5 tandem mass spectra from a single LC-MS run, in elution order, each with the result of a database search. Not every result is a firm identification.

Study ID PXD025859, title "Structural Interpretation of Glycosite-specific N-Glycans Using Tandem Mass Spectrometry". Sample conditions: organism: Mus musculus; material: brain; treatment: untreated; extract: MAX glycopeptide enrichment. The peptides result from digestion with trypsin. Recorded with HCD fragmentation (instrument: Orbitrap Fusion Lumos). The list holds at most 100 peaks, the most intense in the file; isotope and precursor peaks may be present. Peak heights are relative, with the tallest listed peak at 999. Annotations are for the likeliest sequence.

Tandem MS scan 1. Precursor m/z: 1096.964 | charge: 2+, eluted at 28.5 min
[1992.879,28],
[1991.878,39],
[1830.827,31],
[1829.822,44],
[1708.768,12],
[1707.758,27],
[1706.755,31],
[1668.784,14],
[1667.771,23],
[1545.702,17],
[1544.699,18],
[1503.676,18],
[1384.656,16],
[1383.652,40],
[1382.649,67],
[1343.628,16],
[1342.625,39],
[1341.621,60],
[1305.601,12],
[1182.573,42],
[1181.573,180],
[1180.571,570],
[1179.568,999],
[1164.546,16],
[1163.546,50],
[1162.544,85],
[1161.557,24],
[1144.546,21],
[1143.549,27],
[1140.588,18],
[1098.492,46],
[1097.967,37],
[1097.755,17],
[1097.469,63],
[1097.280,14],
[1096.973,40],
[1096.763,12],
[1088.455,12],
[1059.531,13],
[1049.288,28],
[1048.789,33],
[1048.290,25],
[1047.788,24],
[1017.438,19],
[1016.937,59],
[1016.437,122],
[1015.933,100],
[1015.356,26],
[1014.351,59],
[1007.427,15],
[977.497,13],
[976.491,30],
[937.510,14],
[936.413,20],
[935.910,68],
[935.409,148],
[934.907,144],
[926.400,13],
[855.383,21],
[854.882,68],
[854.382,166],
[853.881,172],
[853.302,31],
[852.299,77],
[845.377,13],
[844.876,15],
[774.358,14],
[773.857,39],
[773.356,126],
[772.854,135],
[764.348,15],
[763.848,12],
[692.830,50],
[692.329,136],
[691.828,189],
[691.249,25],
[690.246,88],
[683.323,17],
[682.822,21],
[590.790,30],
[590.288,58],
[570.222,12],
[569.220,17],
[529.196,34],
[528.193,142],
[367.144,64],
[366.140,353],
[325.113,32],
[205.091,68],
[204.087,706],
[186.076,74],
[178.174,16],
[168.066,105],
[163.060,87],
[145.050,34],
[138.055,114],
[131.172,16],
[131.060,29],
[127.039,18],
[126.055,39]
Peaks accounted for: nothing assigned
Likeliest peptide: unidentified

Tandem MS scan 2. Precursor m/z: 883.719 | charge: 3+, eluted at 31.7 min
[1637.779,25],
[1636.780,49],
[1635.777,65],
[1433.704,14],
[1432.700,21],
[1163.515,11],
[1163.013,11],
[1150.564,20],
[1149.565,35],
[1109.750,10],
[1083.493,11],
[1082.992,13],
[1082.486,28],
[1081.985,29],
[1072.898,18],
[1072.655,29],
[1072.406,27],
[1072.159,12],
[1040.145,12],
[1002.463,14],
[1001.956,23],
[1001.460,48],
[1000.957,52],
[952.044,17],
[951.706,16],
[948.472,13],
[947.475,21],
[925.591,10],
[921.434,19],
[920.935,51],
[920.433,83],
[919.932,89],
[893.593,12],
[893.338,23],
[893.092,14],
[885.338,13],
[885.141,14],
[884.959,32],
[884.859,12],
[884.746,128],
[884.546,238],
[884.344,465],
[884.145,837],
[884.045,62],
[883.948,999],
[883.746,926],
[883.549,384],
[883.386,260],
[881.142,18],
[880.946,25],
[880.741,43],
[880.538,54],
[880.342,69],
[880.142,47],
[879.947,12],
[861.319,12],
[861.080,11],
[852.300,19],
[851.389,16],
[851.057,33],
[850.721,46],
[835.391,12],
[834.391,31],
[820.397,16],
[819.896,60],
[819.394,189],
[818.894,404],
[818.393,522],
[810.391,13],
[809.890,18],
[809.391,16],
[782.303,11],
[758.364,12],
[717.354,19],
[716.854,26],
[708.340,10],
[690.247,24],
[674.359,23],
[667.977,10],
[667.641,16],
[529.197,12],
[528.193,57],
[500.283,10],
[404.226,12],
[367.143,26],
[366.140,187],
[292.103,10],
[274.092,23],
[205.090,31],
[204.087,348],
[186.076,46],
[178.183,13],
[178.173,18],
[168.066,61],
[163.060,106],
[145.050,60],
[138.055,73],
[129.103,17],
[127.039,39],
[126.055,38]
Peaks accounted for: y3 +QTR at 404.226, y7 at 674.359, y8 +C(+57.02) at 834.391, y9 +L at 947.475, ox HexNAc fragment at 138.055, ox HexNAc-2H2O at 168.066, ox HexNAc-H2O at 186.076, ox HexNAc at 204.087, ox HexHexNAc at 366.140, ox Hex2HexNAc at 528.193, Y3^3+ at 667.641, Y0^2+ at 716.854, Y1^2+ at 818.393, Y2^2+ at 919.932, Y3^2+ at 1000.957, Y4^2+ at 1081.985, Y5^2+ at 1163.013, Y0 at 1432.700, Y1 at 1635.777, ox HexNAc isotope at 205.090, ox HexHexNAc isotope at 367.143, ox Hex2HexNAc isotope at 529.197, Y3^3+ isotope at 667.977, Y0^2+ isotope at 717.354, Y1^2+ isotope at 818.894, Y1^2+ 2nd isotope at 819.394, Y1^2+ 3rd isotope at 819.896, y8 isotope at 835.391, Y2^2+ isotope at 920.433, Y2^2+ 2nd isotope at 920.935, Y2^2+ 3rd isotope at 921.434, y9 isotope at 948.472, Y3^2+ isotope at 1001.460, Y3^2+ 2nd isotope at 1001.956, Y3^2+ 3rd isotope at 1002.463, Y4^2+ isotope at 1082.486, Y4^2+ 2nd isotope at 1082.992, Y4^2+ 3rd isotope at 1083.493, Y5^2+ isotope at 1163.515, Y0 isotope at 1433.704, Y1 isotope at 1636.780, Y1 2nd isotope at 1637.779
Likeliest peptide: ANQTALC(+57.02)GGGVQTR plus an N-glycan near 1216 Da; its composition is open (0.90)

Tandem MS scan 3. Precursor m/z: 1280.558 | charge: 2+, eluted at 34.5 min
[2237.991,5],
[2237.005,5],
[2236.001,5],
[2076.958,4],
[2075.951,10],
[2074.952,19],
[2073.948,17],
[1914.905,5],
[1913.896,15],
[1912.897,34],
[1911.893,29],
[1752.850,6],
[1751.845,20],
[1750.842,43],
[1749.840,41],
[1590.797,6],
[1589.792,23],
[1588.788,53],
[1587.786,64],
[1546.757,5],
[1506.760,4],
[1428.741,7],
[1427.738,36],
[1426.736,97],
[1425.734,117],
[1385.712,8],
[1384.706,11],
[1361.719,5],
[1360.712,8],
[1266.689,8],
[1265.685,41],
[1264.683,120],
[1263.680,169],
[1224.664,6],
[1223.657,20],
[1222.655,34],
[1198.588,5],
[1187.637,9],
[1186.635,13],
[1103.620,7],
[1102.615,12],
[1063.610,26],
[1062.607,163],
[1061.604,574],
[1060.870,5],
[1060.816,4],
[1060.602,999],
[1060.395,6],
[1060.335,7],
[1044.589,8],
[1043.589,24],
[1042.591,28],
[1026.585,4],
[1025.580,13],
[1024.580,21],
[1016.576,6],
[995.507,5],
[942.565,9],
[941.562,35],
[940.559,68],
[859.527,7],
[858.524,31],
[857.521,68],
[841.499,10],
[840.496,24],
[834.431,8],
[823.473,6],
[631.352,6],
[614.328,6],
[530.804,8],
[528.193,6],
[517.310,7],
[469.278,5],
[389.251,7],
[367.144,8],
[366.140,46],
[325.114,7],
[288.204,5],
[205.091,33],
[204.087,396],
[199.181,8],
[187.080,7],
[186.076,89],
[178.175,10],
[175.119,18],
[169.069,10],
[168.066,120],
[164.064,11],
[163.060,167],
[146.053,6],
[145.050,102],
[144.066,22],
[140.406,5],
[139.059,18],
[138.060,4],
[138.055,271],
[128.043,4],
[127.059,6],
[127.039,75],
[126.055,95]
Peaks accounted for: nothing assigned
Likeliest peptide: unassigned

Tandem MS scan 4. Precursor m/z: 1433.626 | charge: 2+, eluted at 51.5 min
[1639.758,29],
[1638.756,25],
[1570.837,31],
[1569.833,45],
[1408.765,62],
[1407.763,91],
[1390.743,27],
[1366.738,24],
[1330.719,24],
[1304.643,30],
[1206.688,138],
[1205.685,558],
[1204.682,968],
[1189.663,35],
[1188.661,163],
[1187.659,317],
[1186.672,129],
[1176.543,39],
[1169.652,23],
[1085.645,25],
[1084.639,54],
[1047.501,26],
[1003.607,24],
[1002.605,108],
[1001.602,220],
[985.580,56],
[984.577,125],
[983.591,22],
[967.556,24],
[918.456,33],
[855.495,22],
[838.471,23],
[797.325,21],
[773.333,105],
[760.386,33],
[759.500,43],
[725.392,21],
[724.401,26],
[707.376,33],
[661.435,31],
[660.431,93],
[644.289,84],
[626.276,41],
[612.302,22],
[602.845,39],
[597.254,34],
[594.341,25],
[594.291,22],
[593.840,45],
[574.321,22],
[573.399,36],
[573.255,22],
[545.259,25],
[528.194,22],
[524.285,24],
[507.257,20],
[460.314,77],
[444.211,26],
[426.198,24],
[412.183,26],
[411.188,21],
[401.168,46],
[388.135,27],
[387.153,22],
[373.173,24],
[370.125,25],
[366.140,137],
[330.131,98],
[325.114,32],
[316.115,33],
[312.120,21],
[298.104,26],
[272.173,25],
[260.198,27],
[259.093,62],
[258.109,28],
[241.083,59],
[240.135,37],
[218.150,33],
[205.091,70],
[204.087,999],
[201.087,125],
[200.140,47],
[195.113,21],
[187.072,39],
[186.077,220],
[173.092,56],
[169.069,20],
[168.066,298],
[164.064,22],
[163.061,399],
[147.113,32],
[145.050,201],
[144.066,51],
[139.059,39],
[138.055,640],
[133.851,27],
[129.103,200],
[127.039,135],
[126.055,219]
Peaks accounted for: y1 +K at 147.113, y2 +L at 260.198, y4 +SI at 460.314, y5 +L at 573.399, y6 +S at 660.431, y7 +V at 759.500, b8 at 855.495, y1-H2O at 129.103, b4-NH3 at 412.183, b5-H2O at 524.285, b6-NH3 at 612.302, b7-H2O at 724.401, b7-NH3 at 725.392, b8-NH3 at 838.471, ox HexNAc fragment at 138.055, ox HexNAc fragment at 144.066, ox HexNAc-2H2O at 168.066, ox HexNAc-H2O at 186.077, ox HexNAc at 204.087, ox HexHexNAc at 366.140, ox Hex2HexNAc at 528.194, Y1^2+ at 602.845, Y0 at 1001.602, Y1 at 1204.682, Y2 at 1407.763, ox HexNAc fragment isotope at 139.059, ox HexNAc-2H2O isotope at 169.069, ox HexNAc isotope at 205.091, y6 isotope at 661.435, Y0 isotope at 1002.605, Y0 2nd isotope at 1003.607, Y1 isotope at 1205.685, Y1 2nd isotope at 1206.688, Y2 isotope at 1408.765
Likeliest peptide: QN(+1864.63)VSLSILK (0.90)
Modified residues: an N-glycan of composition HexNAc2Hex9 on N2
Monoisotopic mass: 2865.2259 Da

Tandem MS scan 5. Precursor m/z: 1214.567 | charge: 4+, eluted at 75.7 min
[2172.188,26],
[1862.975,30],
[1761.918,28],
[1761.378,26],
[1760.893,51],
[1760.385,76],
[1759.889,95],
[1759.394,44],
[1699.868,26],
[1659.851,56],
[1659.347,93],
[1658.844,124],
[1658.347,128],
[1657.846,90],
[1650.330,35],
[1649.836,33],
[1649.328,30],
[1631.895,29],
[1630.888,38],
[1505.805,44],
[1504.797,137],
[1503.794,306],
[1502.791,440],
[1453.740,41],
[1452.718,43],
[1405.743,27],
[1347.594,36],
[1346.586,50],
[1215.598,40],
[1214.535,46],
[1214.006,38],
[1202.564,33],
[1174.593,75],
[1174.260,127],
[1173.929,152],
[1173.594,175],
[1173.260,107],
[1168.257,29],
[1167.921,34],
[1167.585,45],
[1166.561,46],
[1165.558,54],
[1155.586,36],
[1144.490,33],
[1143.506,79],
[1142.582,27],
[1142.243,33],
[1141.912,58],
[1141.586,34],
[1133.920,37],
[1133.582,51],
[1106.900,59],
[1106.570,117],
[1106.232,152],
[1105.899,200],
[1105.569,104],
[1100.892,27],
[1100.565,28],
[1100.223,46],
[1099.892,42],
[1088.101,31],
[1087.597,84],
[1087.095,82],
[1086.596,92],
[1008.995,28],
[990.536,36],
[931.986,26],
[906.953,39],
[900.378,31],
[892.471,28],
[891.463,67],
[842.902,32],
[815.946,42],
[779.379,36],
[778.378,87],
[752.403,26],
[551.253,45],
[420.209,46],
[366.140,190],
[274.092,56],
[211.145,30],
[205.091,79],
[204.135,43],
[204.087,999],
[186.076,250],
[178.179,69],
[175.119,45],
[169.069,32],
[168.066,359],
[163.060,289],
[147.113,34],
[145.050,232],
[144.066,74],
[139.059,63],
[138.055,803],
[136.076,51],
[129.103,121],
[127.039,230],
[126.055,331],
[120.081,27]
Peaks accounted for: y1 +K at 147.113, y2 +G at 204.135, y4 +SE at 420.209, y5 +M at 551.253, y7 +NI at 778.378, y8 +I at 891.463, y9 +V at 990.536, y14 at 1405.743, y15 +P at 1502.791, y16 +K at 1630.888, y16^2+ at 815.946, y17 +M at 1761.918, y18 +T at 1862.975, y18^2+ at 931.986, y21 +PLV at 2172.188, y21^2+ at 1086.596, b8 at 900.378, b10 +KD at 1143.506, b13 +PLV at 1452.718, b15^2+ +TM at 842.902, b16^2+ +K at 906.953, y1-H2O at 129.103, ox HexNAc fragment at 138.055, ox HexNAc fragment at 144.066, ox HexNAc-2H2O at 168.066, ox HexNAc-H2O at 186.076, ox HexNAc at 204.087, ox HexHexNAc at 366.140, Y0^3+ at 1105.569, Y1^3+ at 1173.260, Y0^2+ at 1657.846, Y1^2+ at 1759.394, PL internal at 211.145, imm. F at 120.081, ox HexNAc fragment isotope at 139.059, ox HexNAc-2H2O isotope at 169.069, ox HexNAc isotope at 205.091, y7 isotope at 779.379, y8 isotope at 892.471, y21^2+ isotope at 1087.095, y21^2+ 2nd isotope at 1087.597, y21^2+ 3rd isotope at 1088.101, Y0^3+ isotope at 1105.899, Y0^3+ 2nd isotope at 1106.232, Y0^3+ 3rd isotope at 1106.570, Y1^3+ isotope at 1173.594, Y1^3+ 2nd isotope at 1173.929, Y1^3+ 3rd isotope at 1174.260, y15 isotope at 1503.794, y15 2nd isotope at 1504.797, y15 3rd isotope at 1505.805, y16 isotope at 1631.895, Y0^2+ isotope at 1658.347, Y0^2+ 2nd isotope at 1658.844, Y0^2+ 3rd isotope at 1659.347, Y1^2+ isotope at 1759.889, Y1^2+ 2nd isotope at 1760.385, Y1^2+ 3rd isotope at 1760.893
Likeliest peptide: NGTHFDIDKDPLVTMKPGSGTLVINIMSEGK carrying about 1541 Da of N-glycan of unsettled composition (0.90)